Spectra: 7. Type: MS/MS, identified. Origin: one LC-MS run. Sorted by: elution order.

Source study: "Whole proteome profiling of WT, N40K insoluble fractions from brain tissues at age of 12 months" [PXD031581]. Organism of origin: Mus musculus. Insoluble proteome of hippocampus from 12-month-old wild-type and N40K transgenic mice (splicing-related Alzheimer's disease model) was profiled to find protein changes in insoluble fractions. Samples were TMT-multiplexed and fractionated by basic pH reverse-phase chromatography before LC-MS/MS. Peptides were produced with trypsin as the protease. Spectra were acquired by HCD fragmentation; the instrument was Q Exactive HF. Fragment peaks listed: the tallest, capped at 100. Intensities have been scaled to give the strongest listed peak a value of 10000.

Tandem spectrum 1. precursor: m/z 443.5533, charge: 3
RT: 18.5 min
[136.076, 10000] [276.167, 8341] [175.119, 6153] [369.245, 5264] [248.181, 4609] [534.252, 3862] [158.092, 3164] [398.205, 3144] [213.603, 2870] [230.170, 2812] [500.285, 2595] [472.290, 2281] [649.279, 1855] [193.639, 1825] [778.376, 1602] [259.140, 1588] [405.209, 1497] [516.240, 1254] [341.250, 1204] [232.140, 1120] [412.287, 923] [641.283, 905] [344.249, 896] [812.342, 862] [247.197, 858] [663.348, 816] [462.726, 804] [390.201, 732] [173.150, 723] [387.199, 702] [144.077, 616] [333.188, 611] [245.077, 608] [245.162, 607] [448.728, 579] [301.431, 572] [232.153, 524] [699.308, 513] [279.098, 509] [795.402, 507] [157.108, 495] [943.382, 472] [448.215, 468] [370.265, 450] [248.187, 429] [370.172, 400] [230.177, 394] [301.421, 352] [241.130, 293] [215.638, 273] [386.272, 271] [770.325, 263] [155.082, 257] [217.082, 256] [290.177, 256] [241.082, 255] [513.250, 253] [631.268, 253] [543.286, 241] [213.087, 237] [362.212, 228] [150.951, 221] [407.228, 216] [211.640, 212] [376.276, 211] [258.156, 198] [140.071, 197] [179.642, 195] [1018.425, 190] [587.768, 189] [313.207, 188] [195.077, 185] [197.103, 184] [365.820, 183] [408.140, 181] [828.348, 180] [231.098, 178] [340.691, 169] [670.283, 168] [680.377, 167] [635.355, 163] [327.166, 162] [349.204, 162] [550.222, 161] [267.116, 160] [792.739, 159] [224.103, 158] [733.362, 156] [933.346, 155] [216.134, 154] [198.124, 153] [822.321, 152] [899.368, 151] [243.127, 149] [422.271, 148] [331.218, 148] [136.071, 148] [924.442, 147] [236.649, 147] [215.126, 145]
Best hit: (+229.16)-RMYDEETR
P(correct): 0.99
Monoisotopic mass: 1327.6393 Da; Bonds covered: 7 of 7; Precursor neutral mass: 1327.638 Da
Explained peaks: 136.076: imm Y; 276.167: y2+; 175.119: y1+; 534.252: y4+; 158.092: y1-NH3+; 398.205: b4++; 230.170: intact tag; 500.285: b2-NH3+; 649.279: y5+; 193.639: b1++; 778.376: b4-NH3+; 259.140: y2-NH3+; 405.209: y3+; 516.240: y4-H2O+; 812.342: y6+; 663.348: b3-NH3+; 462.726: b5++; 387.199: y3-H2O+; 245.077: internal-DE; 279.098: internal-YD; 795.402: b4+; 157.108: y1-H2O+; 943.382: y7+; 386.272: b1+; 217.082: internal-DE-CO; 631.268: y5-H2O+; 213.087: internal-ET-H2O; 258.156: y2-H2O+; 408.140: internal-YDE; 231.098: internal-ET; 340.691: b3++; 680.377: b3+; 924.442: b5+

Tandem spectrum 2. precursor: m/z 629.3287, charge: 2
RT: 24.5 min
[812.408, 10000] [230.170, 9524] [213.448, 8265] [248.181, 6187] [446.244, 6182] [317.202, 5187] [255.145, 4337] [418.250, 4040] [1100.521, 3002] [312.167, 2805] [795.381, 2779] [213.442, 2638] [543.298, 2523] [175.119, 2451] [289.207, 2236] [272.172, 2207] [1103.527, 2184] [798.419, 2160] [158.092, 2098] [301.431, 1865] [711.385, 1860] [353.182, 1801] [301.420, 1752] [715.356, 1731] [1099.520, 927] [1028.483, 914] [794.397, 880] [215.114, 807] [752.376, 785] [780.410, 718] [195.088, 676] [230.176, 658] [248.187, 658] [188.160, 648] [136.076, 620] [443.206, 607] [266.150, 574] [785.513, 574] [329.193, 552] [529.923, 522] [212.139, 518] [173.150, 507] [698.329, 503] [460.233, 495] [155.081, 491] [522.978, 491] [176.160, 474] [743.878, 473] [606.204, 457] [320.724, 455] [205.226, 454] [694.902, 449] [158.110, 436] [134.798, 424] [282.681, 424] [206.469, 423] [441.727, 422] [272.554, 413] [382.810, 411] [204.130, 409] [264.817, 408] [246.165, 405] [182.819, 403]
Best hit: (+229.16)-SEPPASMGPR
P(correct): 0.99
Monoisotopic mass: 1256.6386 Da; Bonds covered: 8 of 9; Protein: Rho GTPase-activating protein 32 (Arhgap32, Q811P8); Precursor neutral mass: 1256.643 Da
Explained peaks: 812.408: y8+; 230.170: intact tag; 446.244: b2+; 317.202: b1+; 255.145: y2-NH3+; 418.250: a2+; 312.167: y3-NH3+; 795.381: y8-NH3+; 543.298: b3+; 175.119: y1+; 289.207: a1+; 272.172: y2+; 798.419: b6+; 158.092: y1-NH3+; 711.385: b5+; 353.182: internal-PPAS; 715.356: y7+; 794.397: y8-H2O+; 780.410: b6-H2O+; 443.206: y4-NH3+; 266.150: internal-PPA; 329.193: y3+; 698.329: y7-NH3+; 460.233: y4+; 155.081: internal-GP

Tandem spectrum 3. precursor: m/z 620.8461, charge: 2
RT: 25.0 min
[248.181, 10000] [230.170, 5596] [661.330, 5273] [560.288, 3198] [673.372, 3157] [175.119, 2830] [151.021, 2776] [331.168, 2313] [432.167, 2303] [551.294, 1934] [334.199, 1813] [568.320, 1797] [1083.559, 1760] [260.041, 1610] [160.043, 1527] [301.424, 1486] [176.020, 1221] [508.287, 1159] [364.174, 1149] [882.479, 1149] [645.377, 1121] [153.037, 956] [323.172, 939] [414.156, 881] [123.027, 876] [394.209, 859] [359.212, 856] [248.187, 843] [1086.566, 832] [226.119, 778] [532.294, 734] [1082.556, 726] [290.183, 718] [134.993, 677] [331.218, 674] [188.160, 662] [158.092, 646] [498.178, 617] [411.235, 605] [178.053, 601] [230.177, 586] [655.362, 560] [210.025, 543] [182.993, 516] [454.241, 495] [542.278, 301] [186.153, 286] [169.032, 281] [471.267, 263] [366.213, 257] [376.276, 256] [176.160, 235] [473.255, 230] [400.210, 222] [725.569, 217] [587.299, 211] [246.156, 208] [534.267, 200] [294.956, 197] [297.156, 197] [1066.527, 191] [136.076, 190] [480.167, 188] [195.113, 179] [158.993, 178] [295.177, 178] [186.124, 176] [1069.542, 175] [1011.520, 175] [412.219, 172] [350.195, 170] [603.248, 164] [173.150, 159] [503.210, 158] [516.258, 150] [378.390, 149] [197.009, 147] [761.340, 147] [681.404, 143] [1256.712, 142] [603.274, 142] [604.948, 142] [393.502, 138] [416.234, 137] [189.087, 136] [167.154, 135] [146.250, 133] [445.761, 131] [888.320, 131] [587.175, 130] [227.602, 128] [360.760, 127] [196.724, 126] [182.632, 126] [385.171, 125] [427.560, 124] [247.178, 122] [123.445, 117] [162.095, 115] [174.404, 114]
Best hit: (+229.16)-EGGSLPPQAR
P(correct): 0.99
Monoisotopic mass: 1239.6774 Da; Bonds covered: 8 of 9; Protein: Basement membrane-specific heparan sulfate proteoglycan core protein (Hspg2, E9PZ16); Precursor neutral mass: 1239.678 Da
Explained peaks: 230.170: intact tag; 560.288: b4+; 673.372: b5+; 175.119: y1+; 551.294: y5-NH3+; 568.320: y5+; 882.479: y9+; 645.377: a5+; 323.172: internal-PPQ; 394.209: internal-PPQA; 359.212: b1+; 532.294: a4+; 331.218: a1+; 158.092: y1-NH3+; 655.362: b5-H2O+; 454.241: y4-NH3+; 542.278: b4-H2O+; 471.267: y4+; 473.255: b3+; 246.156: y2+; 297.156: internal-PQA; 681.404: y6+; 416.234: b2+

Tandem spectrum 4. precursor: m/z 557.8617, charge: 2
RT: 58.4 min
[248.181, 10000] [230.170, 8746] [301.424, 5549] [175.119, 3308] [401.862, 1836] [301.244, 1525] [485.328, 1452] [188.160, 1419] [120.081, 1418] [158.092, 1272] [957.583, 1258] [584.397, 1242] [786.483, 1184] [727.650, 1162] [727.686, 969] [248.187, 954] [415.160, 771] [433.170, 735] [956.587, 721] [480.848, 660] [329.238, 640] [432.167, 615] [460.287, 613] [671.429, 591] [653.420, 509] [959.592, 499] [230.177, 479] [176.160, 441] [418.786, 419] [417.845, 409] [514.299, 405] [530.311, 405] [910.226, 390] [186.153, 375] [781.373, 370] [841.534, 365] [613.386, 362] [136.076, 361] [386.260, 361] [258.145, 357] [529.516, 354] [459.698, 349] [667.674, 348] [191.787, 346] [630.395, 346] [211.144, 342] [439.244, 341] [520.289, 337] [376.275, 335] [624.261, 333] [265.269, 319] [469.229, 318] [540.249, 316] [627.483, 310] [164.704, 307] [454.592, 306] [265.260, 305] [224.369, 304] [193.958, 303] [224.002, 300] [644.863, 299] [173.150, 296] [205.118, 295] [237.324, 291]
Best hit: (+229.16)-VGVVSLGVR
P(correct): 0.99
Monoisotopic mass: 1113.7073 Da; Bonds covered: 7 of 8; Protein: Stabilin-1 (Stab1, Q8R4Y4); Precursor neutral mass: 1113.709 Da
Explained peaks: 230.170: intact tag; 175.119: y1+; 301.244: a1+; 485.328: b3+; 158.092: y1-NH3+; 584.397: b4+; 786.483: y8+; 329.238: b1+; 671.429: b5+; 653.420: b5-H2O+; 514.299: y5-NH3+; 841.534: b7+; 386.260: b2+; 258.145: internal-SLG; 630.395: y6+

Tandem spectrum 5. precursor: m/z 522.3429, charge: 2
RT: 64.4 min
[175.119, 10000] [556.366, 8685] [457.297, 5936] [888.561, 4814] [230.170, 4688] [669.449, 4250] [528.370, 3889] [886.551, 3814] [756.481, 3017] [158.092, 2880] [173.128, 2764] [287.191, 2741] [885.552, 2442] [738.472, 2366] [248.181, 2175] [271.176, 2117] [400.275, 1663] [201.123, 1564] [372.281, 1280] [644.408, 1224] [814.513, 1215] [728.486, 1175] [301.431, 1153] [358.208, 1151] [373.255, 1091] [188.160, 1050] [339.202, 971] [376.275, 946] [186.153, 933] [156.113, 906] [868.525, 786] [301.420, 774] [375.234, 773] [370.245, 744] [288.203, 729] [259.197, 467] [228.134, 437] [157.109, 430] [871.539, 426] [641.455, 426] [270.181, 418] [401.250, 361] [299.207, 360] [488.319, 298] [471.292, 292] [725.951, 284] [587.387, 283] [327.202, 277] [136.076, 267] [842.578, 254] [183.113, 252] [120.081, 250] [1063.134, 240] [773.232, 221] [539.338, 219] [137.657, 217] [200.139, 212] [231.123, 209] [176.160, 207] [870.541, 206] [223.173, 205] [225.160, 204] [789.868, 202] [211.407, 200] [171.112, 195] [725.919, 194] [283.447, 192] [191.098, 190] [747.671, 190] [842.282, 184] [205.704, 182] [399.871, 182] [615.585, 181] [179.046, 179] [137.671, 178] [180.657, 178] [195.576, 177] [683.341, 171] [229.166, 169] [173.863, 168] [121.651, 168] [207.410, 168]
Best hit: (+229.16)-GIGVLSIR
P(correct): 0.99
Monoisotopic mass: 1042.6702 Da; Bonds covered: 7 of 7; Protein: Coiled-coil domain-containing protein 81 (Ccdc81, Q9D5W4); Precursor neutral mass: 1042.671 Da
Explained peaks: 175.119: y1+; 556.366: b4+; 457.297: b3+; 230.170: intact tag; 669.449: b5+; 528.370: a4+; 756.481: b6+; 158.092: y1-NH3+; 173.128: internal-LS-CO; 287.191: b1+; 738.472: b6-H2O+; 271.176: y2-NH3+; 400.275: b2+; 201.123: internal-LS; 372.281: a2+; 644.408: y6+; 728.486: a6+; 358.208: y3-NH3+; 375.234: y3+; 370.245: y7-H2O++; 288.203: y2+; 259.197: a1+; 157.109: y1-H2O+; 641.455: a5+; 270.181: internal-IGV; 488.319: y4+; 471.292: y4-NH3+; 587.387: y5+; 183.113: internal-LS-H2O; 171.112: internal-IG

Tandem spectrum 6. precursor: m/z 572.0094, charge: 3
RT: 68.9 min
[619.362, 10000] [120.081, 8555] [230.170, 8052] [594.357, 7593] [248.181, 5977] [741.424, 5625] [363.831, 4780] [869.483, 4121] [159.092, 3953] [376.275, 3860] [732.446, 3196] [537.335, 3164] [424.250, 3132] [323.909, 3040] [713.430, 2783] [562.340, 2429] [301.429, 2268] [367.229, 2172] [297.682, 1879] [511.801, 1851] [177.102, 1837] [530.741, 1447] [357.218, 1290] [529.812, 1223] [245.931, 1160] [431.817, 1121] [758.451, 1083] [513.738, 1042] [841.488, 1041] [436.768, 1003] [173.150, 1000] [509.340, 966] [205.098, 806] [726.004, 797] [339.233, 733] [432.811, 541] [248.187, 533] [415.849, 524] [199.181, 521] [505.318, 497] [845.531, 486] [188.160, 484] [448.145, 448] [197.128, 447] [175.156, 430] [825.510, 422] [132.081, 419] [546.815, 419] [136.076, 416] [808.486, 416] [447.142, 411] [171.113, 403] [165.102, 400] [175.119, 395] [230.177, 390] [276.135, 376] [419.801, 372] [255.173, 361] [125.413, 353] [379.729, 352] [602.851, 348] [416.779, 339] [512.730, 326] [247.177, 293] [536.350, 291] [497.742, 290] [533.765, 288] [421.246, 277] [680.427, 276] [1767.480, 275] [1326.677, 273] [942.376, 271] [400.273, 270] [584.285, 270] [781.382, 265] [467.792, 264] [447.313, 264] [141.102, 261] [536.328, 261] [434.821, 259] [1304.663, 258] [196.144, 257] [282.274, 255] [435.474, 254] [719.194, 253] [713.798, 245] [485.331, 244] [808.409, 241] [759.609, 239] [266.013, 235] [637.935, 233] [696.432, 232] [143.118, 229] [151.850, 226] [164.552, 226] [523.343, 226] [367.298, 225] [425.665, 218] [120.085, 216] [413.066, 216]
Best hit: (+229.16)-HGLGFQIIGGEK(+229.16)
P(correct): 0.99
Monoisotopic mass: 1712.9979 Da; Bonds covered: 11 of 11; Protein: Tyrosine-protein phosphatase non-receptor type 13 (Ptpn13, Q64512); Precursor neutral mass: 1713.006 Da
Explained peaks: 619.362: y4+; 120.081: imm F; 230.170: intact tag; 594.357: b4+; 741.424: b5+; 869.483: b6+; 376.275: y1+; 732.446: y5+; 537.335: b3+; 424.250: b2+; 713.430: a5+; 562.340: y3+; 367.229: b1+; 297.682: b4++; 177.102: internal-GF-CO; 841.488: a6+; 509.340: a3+; 205.098: internal-GF; 339.233: a1+; 505.318: y2+; 845.531: y6+; 171.113: internal-GL; 276.135: internal-FQ; 143.118: internal-GL-CO

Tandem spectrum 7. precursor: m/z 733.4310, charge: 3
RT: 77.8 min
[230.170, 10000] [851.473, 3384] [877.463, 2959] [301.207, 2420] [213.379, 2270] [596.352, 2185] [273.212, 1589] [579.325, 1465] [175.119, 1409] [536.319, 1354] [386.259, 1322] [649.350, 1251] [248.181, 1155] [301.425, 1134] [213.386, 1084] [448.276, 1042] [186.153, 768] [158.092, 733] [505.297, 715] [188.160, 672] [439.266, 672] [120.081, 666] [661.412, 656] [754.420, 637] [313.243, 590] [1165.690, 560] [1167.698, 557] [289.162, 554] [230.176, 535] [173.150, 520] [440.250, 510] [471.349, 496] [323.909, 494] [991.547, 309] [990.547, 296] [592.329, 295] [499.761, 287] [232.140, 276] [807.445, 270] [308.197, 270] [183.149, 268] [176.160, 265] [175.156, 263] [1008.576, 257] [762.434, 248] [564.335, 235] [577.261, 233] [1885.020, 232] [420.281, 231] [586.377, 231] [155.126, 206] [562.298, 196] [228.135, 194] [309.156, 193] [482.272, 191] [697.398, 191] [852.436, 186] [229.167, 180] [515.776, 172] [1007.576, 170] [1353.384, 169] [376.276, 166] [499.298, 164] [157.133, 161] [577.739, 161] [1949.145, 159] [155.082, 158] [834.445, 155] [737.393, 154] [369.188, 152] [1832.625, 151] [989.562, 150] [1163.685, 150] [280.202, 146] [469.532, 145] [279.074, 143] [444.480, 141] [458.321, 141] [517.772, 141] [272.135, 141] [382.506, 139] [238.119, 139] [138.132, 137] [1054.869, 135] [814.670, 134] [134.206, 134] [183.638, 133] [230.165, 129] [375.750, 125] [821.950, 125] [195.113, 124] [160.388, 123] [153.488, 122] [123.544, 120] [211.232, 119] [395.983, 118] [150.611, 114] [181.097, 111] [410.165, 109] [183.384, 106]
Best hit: (+229.16)-AFGSGIDIK(+229.16)PGTPPIGGR
P(correct): 0.99
Monoisotopic mass: 2197.2625 Da; Bonds covered: 16 of 17; Protein: Protein PRRC2C (Prrc2c, Q3TLH4); Precursor neutral mass: 2197.271 Da
Explained peaks: 230.170: intact tag; 851.473: y9+; 877.463: b7+; 301.207: b1+; 596.352: y6+; 273.212: a1+; 579.325: y6-NH3+; 175.119: y1+; 649.350: b5+; 448.276: b2+; 158.092: y1-NH3+; 505.297: b3+; 120.081: imm F; 661.412: y11++; 754.420: y8+; 289.162: y3+; 471.349: internal-IK(+229.16); 991.547: b8+ isotope; 990.547: b8+; 592.329: b4+; 232.140: y2+; 308.197: internal-PPI; 762.434: b6+; 564.335: a4+; 420.281: a2+; 586.377: internal-DIK(+229.16); 228.135: internal-IGG; 482.272: y5-NH3+; 697.398: y7+; 499.298: y5+; 155.082: internal-PG; 834.445: y9-NH3+; 737.393: y8-NH3+; 272.135: y3-NH3+; 195.113: internal-PP